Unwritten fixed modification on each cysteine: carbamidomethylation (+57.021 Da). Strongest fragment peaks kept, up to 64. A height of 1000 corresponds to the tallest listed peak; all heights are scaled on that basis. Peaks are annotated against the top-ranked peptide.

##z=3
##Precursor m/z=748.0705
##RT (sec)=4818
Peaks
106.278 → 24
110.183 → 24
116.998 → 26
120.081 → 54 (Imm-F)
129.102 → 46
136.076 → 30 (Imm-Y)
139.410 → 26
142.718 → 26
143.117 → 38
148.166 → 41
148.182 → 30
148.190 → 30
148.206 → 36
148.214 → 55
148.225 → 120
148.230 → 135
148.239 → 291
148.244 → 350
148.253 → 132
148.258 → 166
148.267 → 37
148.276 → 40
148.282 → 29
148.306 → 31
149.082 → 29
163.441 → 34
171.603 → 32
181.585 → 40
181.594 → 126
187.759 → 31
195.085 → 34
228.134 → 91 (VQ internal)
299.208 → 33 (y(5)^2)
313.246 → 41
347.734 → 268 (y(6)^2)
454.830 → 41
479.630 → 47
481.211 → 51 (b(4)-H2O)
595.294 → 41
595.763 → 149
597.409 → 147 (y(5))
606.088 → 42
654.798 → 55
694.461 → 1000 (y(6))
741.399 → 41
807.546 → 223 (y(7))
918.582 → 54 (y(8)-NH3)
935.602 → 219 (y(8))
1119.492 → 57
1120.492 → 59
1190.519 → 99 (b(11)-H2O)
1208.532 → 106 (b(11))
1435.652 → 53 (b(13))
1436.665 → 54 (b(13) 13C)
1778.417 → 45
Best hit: FTSYIGM[Oxidation]GYTAVQLPPVILR, probability 90%
Modifications: oxidation on M7; Molecular formula: C105H164N24O28S; Calculated mass: 2241.1868 Da; Precursor error: +1.3 ppm; Order not shown by the fragments: F1-A11, P16-R20

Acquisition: The sample was digested using trypsin. MS used: Orbitrap Eclipse.